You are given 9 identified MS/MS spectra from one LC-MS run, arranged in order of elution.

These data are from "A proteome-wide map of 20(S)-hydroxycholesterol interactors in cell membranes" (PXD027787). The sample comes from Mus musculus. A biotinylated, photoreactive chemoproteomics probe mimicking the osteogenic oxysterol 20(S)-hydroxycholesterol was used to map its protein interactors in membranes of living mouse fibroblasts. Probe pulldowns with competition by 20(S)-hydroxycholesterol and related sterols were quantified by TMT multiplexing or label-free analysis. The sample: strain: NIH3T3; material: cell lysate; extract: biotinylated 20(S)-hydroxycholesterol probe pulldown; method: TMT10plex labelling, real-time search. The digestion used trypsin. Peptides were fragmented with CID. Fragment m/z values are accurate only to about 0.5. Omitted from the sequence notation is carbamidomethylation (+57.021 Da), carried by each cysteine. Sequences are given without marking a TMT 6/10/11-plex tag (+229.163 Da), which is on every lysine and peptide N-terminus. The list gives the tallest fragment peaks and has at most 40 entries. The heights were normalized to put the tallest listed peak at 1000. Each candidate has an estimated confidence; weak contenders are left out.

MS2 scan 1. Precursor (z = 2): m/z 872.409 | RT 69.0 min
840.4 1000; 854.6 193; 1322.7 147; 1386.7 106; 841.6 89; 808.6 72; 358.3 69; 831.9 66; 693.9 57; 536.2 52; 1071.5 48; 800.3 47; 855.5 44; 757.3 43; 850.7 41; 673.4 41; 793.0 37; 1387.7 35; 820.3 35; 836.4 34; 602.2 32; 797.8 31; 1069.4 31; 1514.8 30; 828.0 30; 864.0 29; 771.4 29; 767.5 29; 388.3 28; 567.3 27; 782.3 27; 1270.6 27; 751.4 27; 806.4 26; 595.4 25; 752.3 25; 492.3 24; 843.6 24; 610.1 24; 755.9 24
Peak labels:
1071.5,y(10)+
536.2,y(10)++
1386.7,y(13)+
693.9,y(13)++
358.3,b(1)+
602.2,b(3)+
673.4,b(4)+
1270.6,b(9)+
1387.7,y(13)+ M+1
Assignment: QPM(ox)APNPCEANGGR [90%]
Bond coverage: 4 of 13
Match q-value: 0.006

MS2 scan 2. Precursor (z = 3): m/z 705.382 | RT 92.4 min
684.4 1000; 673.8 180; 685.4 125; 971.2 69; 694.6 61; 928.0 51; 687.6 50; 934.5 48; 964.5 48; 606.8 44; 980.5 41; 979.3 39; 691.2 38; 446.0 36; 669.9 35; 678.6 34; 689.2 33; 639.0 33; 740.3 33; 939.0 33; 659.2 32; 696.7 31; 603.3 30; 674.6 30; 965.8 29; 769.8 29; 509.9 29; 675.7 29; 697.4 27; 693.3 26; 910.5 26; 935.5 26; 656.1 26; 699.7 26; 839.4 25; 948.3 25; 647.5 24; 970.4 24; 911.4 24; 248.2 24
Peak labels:
740.3,y(6)+
839.4,y(7)+
910.5,y(8)+
Assignment: KM(ox)GVQSVAVYSEADR [90%]
Bond coverage: 3 of 14
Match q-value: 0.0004

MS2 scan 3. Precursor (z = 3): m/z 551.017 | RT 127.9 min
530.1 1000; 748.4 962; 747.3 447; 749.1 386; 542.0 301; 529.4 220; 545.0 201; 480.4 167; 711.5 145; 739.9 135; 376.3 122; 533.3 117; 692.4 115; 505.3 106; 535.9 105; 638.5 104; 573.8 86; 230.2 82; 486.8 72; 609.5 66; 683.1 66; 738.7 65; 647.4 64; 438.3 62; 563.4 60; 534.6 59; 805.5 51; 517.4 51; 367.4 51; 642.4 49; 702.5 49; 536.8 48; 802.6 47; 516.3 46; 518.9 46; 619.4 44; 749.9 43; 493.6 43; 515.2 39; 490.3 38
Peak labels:
376.3,y(1)+
367.4,y(2)++
480.4,y(4)++
545.0,y(5)++
609.5,y(6)++
683.1,y(7)++
563.4,b(3)+
692.4,b(4)+
805.5,b(5)+
638.5,b(7)++
535.9,y(5)-H2O++
Assignment: GFEEIIKK [90%]
Bond coverage: 7 of 7
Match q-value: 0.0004

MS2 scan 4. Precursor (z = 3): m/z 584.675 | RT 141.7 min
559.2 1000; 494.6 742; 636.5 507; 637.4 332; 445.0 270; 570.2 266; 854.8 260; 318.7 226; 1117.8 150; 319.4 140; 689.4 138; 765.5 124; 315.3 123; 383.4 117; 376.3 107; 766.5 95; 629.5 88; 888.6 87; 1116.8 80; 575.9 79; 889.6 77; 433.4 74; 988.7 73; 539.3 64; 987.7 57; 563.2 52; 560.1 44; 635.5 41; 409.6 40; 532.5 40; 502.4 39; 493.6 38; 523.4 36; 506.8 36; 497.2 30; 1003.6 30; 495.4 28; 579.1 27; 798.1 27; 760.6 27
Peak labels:
376.3,y(1)+
539.3,y(2)+
636.5,y(3)+
318.7,y(3)++
765.5,y(4)+
383.4,y(4)++
532.5,y(8)++
760.6,b(5)+
888.6,b(7)+
445.0,b(7)++
987.7,b(8)+
494.6,b(8)++
1116.8,b(9)+
559.2,b(9)++
523.4,y(8)-H2O++
689.4,b(4)+ or b(11)++
Assignment: VNFVAGAVEPYK [99%]
Bond coverage: 7 of 11
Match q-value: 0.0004

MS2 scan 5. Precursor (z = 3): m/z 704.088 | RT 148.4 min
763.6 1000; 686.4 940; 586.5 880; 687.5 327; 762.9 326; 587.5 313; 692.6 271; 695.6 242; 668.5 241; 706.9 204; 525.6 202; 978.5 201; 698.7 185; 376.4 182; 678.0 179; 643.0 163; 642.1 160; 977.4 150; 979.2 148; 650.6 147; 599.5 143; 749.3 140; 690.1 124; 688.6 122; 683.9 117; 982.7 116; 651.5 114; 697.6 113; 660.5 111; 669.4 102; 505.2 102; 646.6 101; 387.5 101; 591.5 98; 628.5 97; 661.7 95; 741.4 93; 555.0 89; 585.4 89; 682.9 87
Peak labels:
376.4,y(1)+
586.5,y(3)+
387.5,b(3)++
525.6,b(5)++
706.9,b(8)++
762.9,b(9)++
587.5,y(3)+ M+1
Assignment: GKEFEFSQLPLK [99%]
Bond coverage: 5 of 11
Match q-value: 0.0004

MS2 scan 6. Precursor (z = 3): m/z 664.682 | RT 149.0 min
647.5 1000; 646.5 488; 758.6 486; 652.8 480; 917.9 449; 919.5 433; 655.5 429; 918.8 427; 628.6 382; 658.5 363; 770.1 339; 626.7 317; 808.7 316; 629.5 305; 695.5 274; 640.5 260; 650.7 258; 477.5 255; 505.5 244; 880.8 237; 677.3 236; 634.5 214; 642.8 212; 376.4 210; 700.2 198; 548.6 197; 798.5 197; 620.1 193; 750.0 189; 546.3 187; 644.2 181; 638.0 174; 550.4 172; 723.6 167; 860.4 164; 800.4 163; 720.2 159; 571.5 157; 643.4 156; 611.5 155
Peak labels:
376.4,y(1)+
477.5,y(2)+
640.5,y(3)+
620.1,b(8)++
677.3,b(9)++
758.6,b(10)++
Assignment: NAWVYM(ox)LDNYTK [90%]
Bond coverage: 4 of 11
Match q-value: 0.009

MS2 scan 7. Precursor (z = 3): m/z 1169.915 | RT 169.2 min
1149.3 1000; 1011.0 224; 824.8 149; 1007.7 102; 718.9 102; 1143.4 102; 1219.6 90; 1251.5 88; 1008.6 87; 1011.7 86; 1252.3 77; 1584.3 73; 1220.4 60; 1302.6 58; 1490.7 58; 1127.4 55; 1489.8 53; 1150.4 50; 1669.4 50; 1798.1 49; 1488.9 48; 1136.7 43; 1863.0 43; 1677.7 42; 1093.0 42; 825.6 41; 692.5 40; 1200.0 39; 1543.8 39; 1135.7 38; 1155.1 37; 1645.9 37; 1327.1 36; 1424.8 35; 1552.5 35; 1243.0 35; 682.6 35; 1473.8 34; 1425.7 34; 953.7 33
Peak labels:
1488.9,y(12)+
1251.5,y(19)++
692.5,b(3)+
1007.7,b(6)+
718.9,b(8)++
824.8,b(10)++
1011.0,b(13)++
1135.7,b(15)++
1219.6,b(17)-NH3++ or b(17)-H2O++
1489.8,y(12)+ M+1
Assignment: LWYTVDKAPDAWDYSQGFVNEEM(ox)IR [90%]
Bond coverage: 6 of 24
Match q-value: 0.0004

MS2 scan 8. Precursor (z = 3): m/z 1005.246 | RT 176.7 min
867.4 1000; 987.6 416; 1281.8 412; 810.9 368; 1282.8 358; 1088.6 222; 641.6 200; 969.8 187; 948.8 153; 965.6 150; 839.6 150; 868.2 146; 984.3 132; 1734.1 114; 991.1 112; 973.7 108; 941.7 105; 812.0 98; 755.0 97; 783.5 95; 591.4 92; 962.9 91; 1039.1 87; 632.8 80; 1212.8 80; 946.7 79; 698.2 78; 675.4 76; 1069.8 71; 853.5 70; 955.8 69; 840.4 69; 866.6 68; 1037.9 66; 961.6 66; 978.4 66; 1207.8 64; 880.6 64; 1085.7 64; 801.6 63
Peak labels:
591.4,y(3)+
839.6,y(5)+
1085.7,y(7)+
1281.8,y(9)+
641.6,y(9)++
698.2,y(10)++
801.6,b(3)+
810.9,b(10)++
867.4,b(11)++
1039.1,b(14)++
1088.6,b(15)++
783.5,b(3)-H2O+
840.4,y(5)+ M+1
1282.8,y(9)+ M+1
Assignment: VKDVYVITDQIPVFVTM(ox)SQK [90%]
Bond coverage: 7 of 19
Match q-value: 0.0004

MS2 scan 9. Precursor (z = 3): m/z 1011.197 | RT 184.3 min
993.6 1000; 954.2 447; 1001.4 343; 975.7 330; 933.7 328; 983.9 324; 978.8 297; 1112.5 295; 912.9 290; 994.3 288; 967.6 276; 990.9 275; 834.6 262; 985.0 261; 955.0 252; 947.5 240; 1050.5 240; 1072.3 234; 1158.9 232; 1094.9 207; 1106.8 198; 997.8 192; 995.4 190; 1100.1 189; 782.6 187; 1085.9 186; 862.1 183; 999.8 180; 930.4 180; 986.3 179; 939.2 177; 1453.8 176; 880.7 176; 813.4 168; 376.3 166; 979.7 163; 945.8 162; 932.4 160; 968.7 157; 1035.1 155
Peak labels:
376.3,y(1)+
834.6,y(5)+
933.7,y(6)+
880.7,y(13)++
1158.9,b(8)+
912.9,b(14)++
1050.5,b(16)++
Assignment: EVLMVEVENVAHEDFQVTEEVK [90%]
Bond coverage: 6 of 21
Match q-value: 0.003